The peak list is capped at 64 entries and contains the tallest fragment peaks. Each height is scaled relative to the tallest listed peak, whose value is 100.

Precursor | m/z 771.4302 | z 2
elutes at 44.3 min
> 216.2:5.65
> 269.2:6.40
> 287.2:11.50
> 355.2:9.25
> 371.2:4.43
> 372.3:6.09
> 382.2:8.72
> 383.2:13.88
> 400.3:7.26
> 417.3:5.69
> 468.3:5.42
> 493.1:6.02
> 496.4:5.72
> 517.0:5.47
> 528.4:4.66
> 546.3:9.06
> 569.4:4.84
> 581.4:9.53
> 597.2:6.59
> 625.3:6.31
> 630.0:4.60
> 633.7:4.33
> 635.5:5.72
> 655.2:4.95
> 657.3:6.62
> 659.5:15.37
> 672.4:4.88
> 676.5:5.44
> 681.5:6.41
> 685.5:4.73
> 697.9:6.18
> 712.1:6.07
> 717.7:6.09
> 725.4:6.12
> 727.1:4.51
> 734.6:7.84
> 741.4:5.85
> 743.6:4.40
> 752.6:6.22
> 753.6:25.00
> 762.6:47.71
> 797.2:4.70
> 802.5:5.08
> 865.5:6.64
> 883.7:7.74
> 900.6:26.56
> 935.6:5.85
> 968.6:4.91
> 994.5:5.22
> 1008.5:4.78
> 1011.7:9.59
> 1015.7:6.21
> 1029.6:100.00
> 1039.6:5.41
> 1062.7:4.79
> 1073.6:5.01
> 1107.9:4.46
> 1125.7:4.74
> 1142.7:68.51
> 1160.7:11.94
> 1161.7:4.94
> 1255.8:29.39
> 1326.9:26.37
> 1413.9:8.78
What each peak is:
| m/z | ion |
|---|---|
| 417.3 | y3 |
| 546.3 | y4 |
| 659.5 | y5 |
| 900.6 | y7 |
| 1029.6 | y8 |
| 1142.7 | y9 |
| 1255.8 | y10 |
| 1326.9 | y11 |
| 1413.9 | y12 |
| 216.2 | b2 |
| 287.2 | b3 |
| 528.4 | y4-H2O |
| 1011.7 | y8-H2O |
| 269.2 | b3-H2O |
| 382.2 | b4-H2O |
| 383.2 | b4-NH3 |
| 496.4 | b5-NH3 |
| 625.3 | b6-NH3 |
| 753.6 | b7-NH3 |
| 865.5 | b8-H2O |
| 372.3 | a4 |
| 968.6 | a9 |
| 762.6 | precursor-H2O²⁺ |
Candidate: QSALIEQLIEELR [firm]
PTMs: none
Elemental formula: C67H116N18O23
Calculated mass: 1540.8461 Da
Bonds covered: 9 of 12
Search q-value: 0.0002
Observed mass: 1540.846 Da
Residues whose order the peaks leave open: Q7-L8, E11-R13

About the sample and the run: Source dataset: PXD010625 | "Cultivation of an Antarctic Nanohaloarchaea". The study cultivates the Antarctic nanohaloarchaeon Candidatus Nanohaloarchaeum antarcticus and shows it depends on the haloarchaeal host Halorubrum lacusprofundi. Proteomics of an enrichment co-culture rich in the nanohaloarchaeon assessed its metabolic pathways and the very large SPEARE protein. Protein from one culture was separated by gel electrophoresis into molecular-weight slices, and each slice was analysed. Sample conditions: run type: fraction series; organism: Candidatus Nanohaloarchaeum antarcticus with Halorubrum lacusprofundi (enrichment co-culture); material: cells (whole cell protein extract); extract: SDS-PAGE gel slice, in-gel trypsin digest; fraction: gel slice 95-175 kDa. The peptides come from proteins digested with trypsin. Which instrument? Orbitrap Fusion Lumos. MS2 resolution: low (0.5 m/z tolerance).